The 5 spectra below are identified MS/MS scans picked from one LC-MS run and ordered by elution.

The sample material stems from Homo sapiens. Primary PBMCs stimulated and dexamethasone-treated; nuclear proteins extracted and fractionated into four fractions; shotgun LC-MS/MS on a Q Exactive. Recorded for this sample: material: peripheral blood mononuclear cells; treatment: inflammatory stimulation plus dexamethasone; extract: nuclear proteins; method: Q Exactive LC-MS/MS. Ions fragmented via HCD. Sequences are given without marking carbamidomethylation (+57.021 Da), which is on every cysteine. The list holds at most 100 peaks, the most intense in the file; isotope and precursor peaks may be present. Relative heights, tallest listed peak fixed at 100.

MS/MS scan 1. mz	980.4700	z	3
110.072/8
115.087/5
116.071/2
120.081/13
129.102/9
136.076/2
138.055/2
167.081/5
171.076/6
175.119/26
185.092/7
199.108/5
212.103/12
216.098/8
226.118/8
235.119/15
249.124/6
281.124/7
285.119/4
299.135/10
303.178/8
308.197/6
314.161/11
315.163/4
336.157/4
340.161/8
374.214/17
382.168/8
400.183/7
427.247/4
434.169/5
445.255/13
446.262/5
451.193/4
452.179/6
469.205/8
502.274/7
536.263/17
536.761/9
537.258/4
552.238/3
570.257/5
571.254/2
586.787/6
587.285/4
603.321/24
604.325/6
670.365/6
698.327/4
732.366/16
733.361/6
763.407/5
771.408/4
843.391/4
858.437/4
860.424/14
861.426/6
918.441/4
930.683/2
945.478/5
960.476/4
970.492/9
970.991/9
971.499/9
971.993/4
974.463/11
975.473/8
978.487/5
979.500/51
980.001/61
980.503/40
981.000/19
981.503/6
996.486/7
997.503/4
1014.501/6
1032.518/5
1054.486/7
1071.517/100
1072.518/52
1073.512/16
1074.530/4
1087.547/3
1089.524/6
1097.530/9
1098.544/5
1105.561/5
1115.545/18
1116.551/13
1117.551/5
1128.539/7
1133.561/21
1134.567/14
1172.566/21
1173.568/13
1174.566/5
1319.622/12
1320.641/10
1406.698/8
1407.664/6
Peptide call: HPPLPQTSSSTPSNTSFTPNQETQAQR selected as M+1
How sure: 90%
Chemical formula: C123H192N38O46
Protein match: Myeloid cell nuclear differentiation antigen (MNDA, P41218)
Precursor neutral mass: 2938.388 Da (M+1 peak)
Fragment matches: 110.07 = H immonium; 120.08 = F immonium; 167.08 = PS-H2O internal; 175.12 = y(1)+; 185.09 = PS internal; 199.11 = TP internal; 212.10 = PN internal; 216.10 = NT internal; 226.12 = PQ internal; 235.12 = b(2)+; 249.12 = FT internal; 281.12 = PSN-H2O internal; 299.14 = PSN internal; 303.18 = y(2)+; 308.20 = PPL internal; 314.16 = b(3)-H2O+; 315.16 = b(3)-H2O+ isotope; 336.16 = TSF internal; 340.16 = PNQ internal; 374.21 = y(3)+; 400.18 = TPSN internal; 427.25 = b(4)-H2O+; 445.26 = b(4)+; 446.26 = b(4)+ isotope; 469.21 = PNQE internal; 502.27 = y(4)+; 536.26 = y(9)++; 536.76 = y(9)++ isotope; 537.26 = y(9)++ 2nd isotope; 586.79 = y(10)++; 587.29 = y(10)++ isotope; 603.32 = y(5)+; 604.33 = y(5)+ isotope; 670.37 = b(6)+; 732.37 = y(6)+; 771.41 = b(7)+; 843.39 = y(7)-NH3+; 858.44 = b(8)+; 860.42 = y(7)+; 861.43 = y(7)+ isotope; 945.48 = b(9)+; 974.46 = y(8)+; 975.47 = y(8)+ isotope; 1014.50 = b(10)-H2O+; 1032.52 = b(10)+; 1054.49 = y(9)-NH3+; 1071.52 = y(9)+; 1072.52 = y(9)+ isotope; 1105.56 = a(11)+; 1115.55 = b(11)-H2O+; 1116.55 = b(11)-H2O+ isotope; 1117.55 = b(11)-H2O+ 2nd isotope; 1133.56 = b(11)+; 1134.57 = b(11)+ isotope; 1172.57 = y(10)+; 1173.57 = y(10)+ isotope; 1174.57 = y(10)+ 2nd isotope; 1319.62 = y(11)+

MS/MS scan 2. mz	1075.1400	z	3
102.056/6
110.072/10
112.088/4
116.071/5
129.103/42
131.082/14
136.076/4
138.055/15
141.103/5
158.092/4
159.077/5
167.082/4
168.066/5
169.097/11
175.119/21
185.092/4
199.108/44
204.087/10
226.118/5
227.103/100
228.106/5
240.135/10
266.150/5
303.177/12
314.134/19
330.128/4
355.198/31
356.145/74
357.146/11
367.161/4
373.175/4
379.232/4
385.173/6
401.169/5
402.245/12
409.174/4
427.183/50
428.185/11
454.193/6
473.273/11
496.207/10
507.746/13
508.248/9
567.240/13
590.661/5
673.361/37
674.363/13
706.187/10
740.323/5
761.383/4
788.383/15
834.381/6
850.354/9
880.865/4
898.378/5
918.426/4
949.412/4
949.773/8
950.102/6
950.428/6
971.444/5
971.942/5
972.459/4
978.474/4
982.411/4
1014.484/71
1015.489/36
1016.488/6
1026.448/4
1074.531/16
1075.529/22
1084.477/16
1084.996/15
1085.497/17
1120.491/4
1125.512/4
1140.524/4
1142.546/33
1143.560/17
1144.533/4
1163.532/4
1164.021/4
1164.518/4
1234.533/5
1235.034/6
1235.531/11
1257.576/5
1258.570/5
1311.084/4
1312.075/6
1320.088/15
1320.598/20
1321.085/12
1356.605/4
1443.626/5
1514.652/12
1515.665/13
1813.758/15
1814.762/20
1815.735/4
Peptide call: SAPEEAPTDSAPEKPSDAGEDGAPEDAAEVGAR
How sure: 99%
Chemical formula: C131H203N37O58
Protein match: Splicing factor, suppressor of white-apricot homolog (SFSWAP, Q12872)
Precursor neutral mass: 3222.398 Da
Fragment matches: 102.06 = E immonium; 112.09 = R-NH3 immonium; 131.08 = a(2)+; 158.09 = y(1)-NH3+; 159.08 = b(2)+; 175.12 = y(1)+; 226.12 = GAP internal; 266.15 = y(5)++; 303.18 = y(3)+; 314.13 = PTD internal; 330.13 = EEA internal; 355.20 = PEK internal; 356.15 = PEE internal; 357.15 = PEE internal isotope; 367.16 = b(4)-H2O+; 385.17 = b(4)+; 401.17 = PTDS internal; 402.25 = y(4)+; 427.18 = APEE internal; 428.19 = APEE internal isotope; 496.21 = b(5)-H2O+; 507.75 = y(10)++; 508.25 = y(10)++ isotope; 567.24 = b(6)-H2O+; 673.36 = y(7)+; 674.36 = y(7)+ isotope; 788.38 = y(8)+; 850.35 = y(18)-NH3++; 898.38 = b(9)+; 971.44 = y(20)++; 971.94 = y(20)++ isotope; 1014.48 = y(10)+; 1015.49 = y(10)+ isotope; 1016.49 = y(10)+ 2nd isotope; 1084.48 = y(22)++; 1125.51 = y(12)-NH3+; 1142.55 = y(12)+; 1163.53 = y(24)++; 1257.58 = y(13)+; 1258.57 = y(13)+ isotope; 1311.08 = y(27)-H2O++; 1320.09 = y(27)++; 1320.60 = y(27)++ isotope; 1443.63 = y(15)+; 1514.65 = y(16)+; 1515.67 = y(16)+ isotope; 1813.76 = y(19)+; 1814.76 = y(19)+ isotope

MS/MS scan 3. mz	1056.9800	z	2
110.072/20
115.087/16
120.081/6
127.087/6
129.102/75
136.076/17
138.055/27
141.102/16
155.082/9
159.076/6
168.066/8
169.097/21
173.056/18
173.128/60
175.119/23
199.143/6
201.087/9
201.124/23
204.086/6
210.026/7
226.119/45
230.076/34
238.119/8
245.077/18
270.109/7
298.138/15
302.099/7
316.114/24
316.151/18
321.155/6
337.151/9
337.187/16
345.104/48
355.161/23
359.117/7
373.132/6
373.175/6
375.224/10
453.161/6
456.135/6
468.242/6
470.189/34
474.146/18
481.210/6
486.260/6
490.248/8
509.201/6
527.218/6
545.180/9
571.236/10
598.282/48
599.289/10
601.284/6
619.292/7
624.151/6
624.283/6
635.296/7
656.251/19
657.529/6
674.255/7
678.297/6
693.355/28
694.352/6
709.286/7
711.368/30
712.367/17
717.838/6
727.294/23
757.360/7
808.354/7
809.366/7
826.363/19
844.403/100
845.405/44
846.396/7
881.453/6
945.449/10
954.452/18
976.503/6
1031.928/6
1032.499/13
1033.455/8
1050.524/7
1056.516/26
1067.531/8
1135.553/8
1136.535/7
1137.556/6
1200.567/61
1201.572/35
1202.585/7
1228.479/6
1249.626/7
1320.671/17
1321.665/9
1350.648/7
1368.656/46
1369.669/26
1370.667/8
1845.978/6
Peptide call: SLN[+0.9840]GGDEAPAPASTPQEDKLD
How sure: 99%
Chemical formula: C87H137N23O38
Protein match: Differentially expressed in FDCP 6 homolog (DEF6, Q9H4E7)
Precursor neutral mass: 2111.945 Da
Fragment matches: 173.13 = a(2)+; 201.12 = b(2)+; 230.08 = N[+0.9840]GG internal; 298.14 = b(3)-H2O+; 302.10 = GDE internal; 316.11 = DEA internal; 316.15 = b(3)+; 337.19 = APAP internal; 345.10 = N[+0.9840]GGD internal; 355.16 = b(4)-H2O+; 359.12 = GGDE internal; 373.13 = QED internal; 373.18 = b(4)+; 375.22 = y(3)+; 470.19 = PQED internal; 490.25 = y(4)+; 527.22 = b(6)-H2O+; 598.28 = PQEDK internal; 599.29 = PQEDK internal isotope; 601.28 = y(5)-H2O+; 619.29 = y(5)+; 656.25 = b(7)-H2O+; 674.26 = b(7)+; 711.37 = PQEDKL internal; 712.37 = PQEDKL internal isotope; 727.29 = b(8)-H2O+; 844.40 = y(7)+; 845.41 = y(7)+ isotope; 945.45 = y(8)+; 1032.50 = y(9)+; 1200.57 = y(11)+; 1201.57 = y(11)+ isotope; 1202.59 = y(11)+ 2nd isotope; 1350.65 = y(13)-H2O+; 1368.66 = y(13)+; 1369.67 = y(13)+ isotope; 1370.67 = y(13)+ 2nd isotope

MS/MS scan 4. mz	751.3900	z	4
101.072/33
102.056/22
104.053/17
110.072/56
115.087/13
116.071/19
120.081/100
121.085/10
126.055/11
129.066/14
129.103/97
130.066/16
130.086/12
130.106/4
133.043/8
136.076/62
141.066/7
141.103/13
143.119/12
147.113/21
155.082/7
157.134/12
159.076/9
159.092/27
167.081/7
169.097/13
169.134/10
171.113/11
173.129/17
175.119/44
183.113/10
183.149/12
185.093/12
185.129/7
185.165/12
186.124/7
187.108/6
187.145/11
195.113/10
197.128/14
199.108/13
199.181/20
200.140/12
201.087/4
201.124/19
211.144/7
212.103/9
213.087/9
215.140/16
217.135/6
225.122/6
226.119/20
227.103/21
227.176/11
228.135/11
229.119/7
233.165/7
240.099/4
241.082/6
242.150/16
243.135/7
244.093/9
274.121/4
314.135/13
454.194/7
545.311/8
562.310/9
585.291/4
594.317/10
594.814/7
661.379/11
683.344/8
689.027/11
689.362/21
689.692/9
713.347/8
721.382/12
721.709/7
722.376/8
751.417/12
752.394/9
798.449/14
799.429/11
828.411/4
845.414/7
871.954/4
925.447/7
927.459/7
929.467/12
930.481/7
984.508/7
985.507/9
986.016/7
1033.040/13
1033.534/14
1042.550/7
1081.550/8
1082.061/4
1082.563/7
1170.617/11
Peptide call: GAPESSALQPPPQSSEGLVGALMHVMQKR
How sure: 90%
Chemical formula: C128H212N38O41S2
Protein match: Actin nucleation-promoting factor WAS (WAS, P42768)
Precursor neutral mass: 3001.531 Da
Fragment matches: 101.07 = a(2)+; 102.06 = E immonium; 104.05 = M immonium; 110.07 = H immonium; 129.07 = b(2)+; 175.12 = y(1)+; 226.12 = b(3)+; 228.14 = VGA internal; 242.15 = GAL internal; 314.14 = PES internal; 562.31 = y(4)+; 585.29 = PESSAL internal; 661.38 = y(5)+; 689.03 = y(19)+++; 689.36 = y(19)+++ isotope; 689.69 = y(19)+++ 2nd isotope; 713.35 = b(8)+; 721.38 = y(20)+++; 798.45 = y(6)+; 871.95 = y(16)++; 927.46 = y(17)-NH3++; 929.47 = y(7)+; 984.51 = y(18)++; 1033.04 = y(19)++; 1033.53 = y(19)++ isotope; 1042.55 = y(8)+; 1081.55 = y(20)++; 1082.06 = y(20)++ isotope; 1082.56 = y(20)++ 2nd isotope; 1170.62 = y(10)+

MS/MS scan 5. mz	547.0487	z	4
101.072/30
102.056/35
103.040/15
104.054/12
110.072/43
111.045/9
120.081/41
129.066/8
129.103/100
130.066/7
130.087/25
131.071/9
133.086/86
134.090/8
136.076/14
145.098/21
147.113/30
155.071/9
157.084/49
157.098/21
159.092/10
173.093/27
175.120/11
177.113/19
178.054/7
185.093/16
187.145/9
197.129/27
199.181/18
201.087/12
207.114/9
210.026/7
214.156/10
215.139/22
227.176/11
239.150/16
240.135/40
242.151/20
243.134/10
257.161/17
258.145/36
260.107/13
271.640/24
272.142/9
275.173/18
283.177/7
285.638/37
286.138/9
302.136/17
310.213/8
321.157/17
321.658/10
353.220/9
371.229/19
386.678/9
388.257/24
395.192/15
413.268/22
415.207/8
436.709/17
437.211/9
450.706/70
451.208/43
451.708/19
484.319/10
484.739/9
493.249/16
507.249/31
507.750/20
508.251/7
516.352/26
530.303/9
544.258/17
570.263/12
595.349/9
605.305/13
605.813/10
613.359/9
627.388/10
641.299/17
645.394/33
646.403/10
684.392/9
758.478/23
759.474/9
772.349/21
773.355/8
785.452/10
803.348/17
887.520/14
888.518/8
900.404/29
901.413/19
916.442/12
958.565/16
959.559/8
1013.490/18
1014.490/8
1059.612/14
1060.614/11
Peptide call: PSFTHAMQLLTAEIEKIQK
How sure: 99%
Chemical formula: C98H161N25O29S
Protein match: KH domain-containing, RNA-binding, signal transduction-associated protein 1 (KHDRBS1, Q07666)
Precursor neutral mass: 2184.166 Da
Fragment matches: 101.07 = Q immonium; 102.06 = E immonium; 104.05 = M immonium; 110.07 = H immonium; 120.08 = F immonium; 129.10 = y(1)-H2O+; 130.09 = y(1)-NH3+; 145.10 = TA-CO internal; 147.11 = y(1)+; 157.10 = a(2)+; 173.09 = TA internal; 185.09 = b(2)+; 187.15 = LT-CO internal; 197.13 = LT-H2O internal; 199.18 = LL-CO internal; 201.09 = AE internal; 214.16 = QL-CO internal; 215.14 = LT internal; 227.18 = LL internal; 242.15 = QL internal; 243.13 = EI internal; 257.16 = y(2)-H2O+; 258.15 = y(2)-NH3+; 260.11 = MQ internal; 275.17 = y(2)+; 285.64 = b(5)++; 286.14 = b(5)++ isotope; 302.14 = TAE internal; 321.16 = b(6)++; 321.66 = b(6)++ isotope; 371.23 = y(3)-NH3+; 386.68 = b(7)++; 388.26 = y(3)+; 450.71 = b(8)++; 451.21 = b(8)++ isotope; 451.71 = b(8)++ 2nd isotope; 507.25 = b(9)++; 507.75 = b(9)++ isotope; 508.25 = b(9)++ 2nd isotope; 516.35 = y(4)+; 530.30 = y(9)++; 570.26 = b(5)+; 605.31 = b(11)-H2O++; 627.39 = y(5)-H2O+; 641.30 = b(6)+; 645.39 = y(5)+; 646.40 = y(5)+ isotope; 758.48 = y(6)+; 772.35 = b(7)+; 773.36 = b(7)+ isotope; 887.52 = y(7)+; 888.52 = y(7)+ isotope; 900.40 = b(8)+; 901.41 = b(8)+ isotope; 958.57 = y(8)+; 1013.49 = b(9)+; 1014.49 = b(9)+ isotope; 1059.61 = y(9)+; 1060.61 = y(9)+ isotope